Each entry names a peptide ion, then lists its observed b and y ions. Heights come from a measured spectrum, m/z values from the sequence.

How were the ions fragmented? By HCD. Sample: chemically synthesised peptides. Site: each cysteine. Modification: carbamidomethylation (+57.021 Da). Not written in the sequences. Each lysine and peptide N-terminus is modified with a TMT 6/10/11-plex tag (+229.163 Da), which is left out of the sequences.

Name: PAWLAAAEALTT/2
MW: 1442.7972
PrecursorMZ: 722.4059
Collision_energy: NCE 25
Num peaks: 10
221.113 59 y2
334.197 7 y3
584.339 7 b3
697.423 22 b4
768.461 37 b5
839.498 59 b6
910.535 37 b7
1039.577 48 b8
1110.615 100 b9
1223.699 56 b10

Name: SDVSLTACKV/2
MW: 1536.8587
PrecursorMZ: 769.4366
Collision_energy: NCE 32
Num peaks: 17
317.202 19 b1
432.229 100 b2
475.344 18 y2
531.298 38 b3
618.330 32 b4
635.375 29 y3
706.412 28 y4
710.897 54 b9++
731.414 33 b5
807.460 43 y5
832.461 22 b6
903.498 15 b7
920.544 18 y6
1007.576 42 y7
1063.529 8 b8
1106.644 40 y8
1221.671 11 y9

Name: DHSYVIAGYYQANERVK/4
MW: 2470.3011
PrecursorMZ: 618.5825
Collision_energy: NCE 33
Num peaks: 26
241.632 6 b2++
285.148 22 b3++
316.226 2 y3++
345.197 4 b1
366.679 63 b4++
376.276 13 y1
416.214 61 b5++
472.756 9 b6++
475.344 3 y2
482.256 12 b2
508.274 5 b7++
536.785 3 b8++
537.317 15 y7++
569.288 22 b3
618.849 98 y8++
631.445 1 y3
700.380 18 y9++
728.891 100 y10++
732.351 22 b4
764.409 98 y11++
820.952 47 y12++
831.420 23 b5
870.486 8 y13++
944.504 2 b6
952.017 2 y14++
1072.562 1 b8

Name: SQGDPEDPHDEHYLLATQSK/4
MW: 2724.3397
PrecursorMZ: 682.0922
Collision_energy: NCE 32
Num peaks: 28
296.187 6 y3++
317.202 2 b1
346.711 8 y4++
376.276 37 y1
463.308 94 y2
502.282 4 b3
525.229 22 b12+++
579.583 49 b13+++
591.366 47 y3
596.775 2 b9++
617.309 100 b4
654.289 6 b10++
654.973 20 b15+++
678.652 2 b16+++
692.414 53 y4
718.810 14 b11++
763.451 39 y5
787.339 69 b12++
843.405 6 b6
868.871 41 b13++
876.535 14 y6
884.465 6 y13++
925.413 33 b14++
958.432 82 b7
981.955 12 b15++
1006.500 2 y15++
1017.474 8 b16++
1192.543 2 b9

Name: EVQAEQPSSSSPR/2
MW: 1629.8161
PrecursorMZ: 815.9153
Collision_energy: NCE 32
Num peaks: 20
175.119 9 y1
272.172 18 y2
359.213 90 b1
446.236 6 y4
458.281 52 b2
533.268 6 y5
586.340 54 b3
620.300 4 y6
657.377 29 b4
717.353 69 y7
786.419 73 b5
845.411 56 y8
914.478 100 b6
974.454 28 y9
1045.491 46 y10
1098.563 7 b8
1173.549 52 y11
1185.595 7 b9
1272.618 65 y12
1359.659 14 b11

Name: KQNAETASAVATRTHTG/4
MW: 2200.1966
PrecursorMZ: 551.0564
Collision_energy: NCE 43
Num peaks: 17
177.087 16 y2
294.218 6 b1++
314.146 6 y3
358.247 7 b2++
415.268 48 b3++
450.787 36 b4++
515.308 100 b5++
565.832 79 b6++
596.344 8 b13+++
601.351 64 b7++
644.867 56 b8++
651.326 5 y13++
672.342 21 y6
680.385 18 b9++
743.379 47 y7
842.448 11 y8
913.485 8 y9

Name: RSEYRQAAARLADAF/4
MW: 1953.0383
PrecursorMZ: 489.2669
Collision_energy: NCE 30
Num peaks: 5
166.086 44 y1
307.842 6 b5+++
461.259 6 b5++
573.315 100 b13+++
596.994 44 b14+++

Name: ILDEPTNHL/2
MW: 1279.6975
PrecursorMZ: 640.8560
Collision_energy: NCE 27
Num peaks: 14
269.161 47 y2
343.254 9 b1
383.204 14 y3
456.338 5 b2
484.251 3 y4
571.365 61 b3
575.309 100 b8++
581.304 27 y5
700.408 44 b4
710.347 20 y6
797.461 2 b5
898.508 14 b6
938.458 5 y8
1012.551 62 b7

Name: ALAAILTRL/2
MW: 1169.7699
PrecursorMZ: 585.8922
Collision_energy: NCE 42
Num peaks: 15
288.203 6 y2
301.207 42 b1
389.251 8 y3
414.291 24 b2
485.328 36 b3
502.335 6 y4
520.345 10 b8++
556.366 100 b4
615.419 4 y5
669.450 62 b5
686.456 8 y6
757.493 20 y7
782.534 16 b6
870.577 12 y8
883.581 6 b7

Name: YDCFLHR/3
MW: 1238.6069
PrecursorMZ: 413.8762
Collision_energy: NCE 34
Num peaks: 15
156.593 14 y2++
175.119 65 y1
213.135 8 y3++
286.669 3 y4++
312.178 87 y2
366.684 3 y5++
393.234 24 b1
425.262 100 y3
508.260 93 b2
572.330 27 y4
668.291 62 b3
732.361 3 y5
815.360 14 b4
847.388 2 y6
928.444 2 b5